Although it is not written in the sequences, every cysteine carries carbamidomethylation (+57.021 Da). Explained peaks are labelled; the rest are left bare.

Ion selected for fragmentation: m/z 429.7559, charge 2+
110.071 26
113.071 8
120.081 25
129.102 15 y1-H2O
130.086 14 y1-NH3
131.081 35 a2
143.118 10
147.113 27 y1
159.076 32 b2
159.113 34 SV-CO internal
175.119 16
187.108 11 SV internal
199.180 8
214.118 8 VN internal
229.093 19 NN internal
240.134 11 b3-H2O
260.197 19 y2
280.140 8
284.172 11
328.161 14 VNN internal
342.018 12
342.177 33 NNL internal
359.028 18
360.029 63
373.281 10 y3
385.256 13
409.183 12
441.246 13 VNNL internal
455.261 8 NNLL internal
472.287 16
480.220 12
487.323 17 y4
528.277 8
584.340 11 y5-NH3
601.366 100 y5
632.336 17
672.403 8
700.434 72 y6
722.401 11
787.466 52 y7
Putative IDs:
- ASVNNLLK | 0.99
Modified residues: none
Formula: C37H67N11O12
Calculated monoisotopic mass: 857.4971 Da
Share of listed intensity explained: 65%
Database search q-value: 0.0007
Neutral mass: 857.497 Da

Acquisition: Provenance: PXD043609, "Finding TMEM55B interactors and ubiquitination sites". Sample organism: Homo sapiens. Experimental condition: strain: U2OS; material: cells; genotype: overexpression of TMEM55B-GFP; extract: GFP immunoprecipitation, gel bands. The peptides result from digestion with trypsin. The measurements used Orbitrap Fusion Lumos as the mass spectrometer and HCD for fragmentation.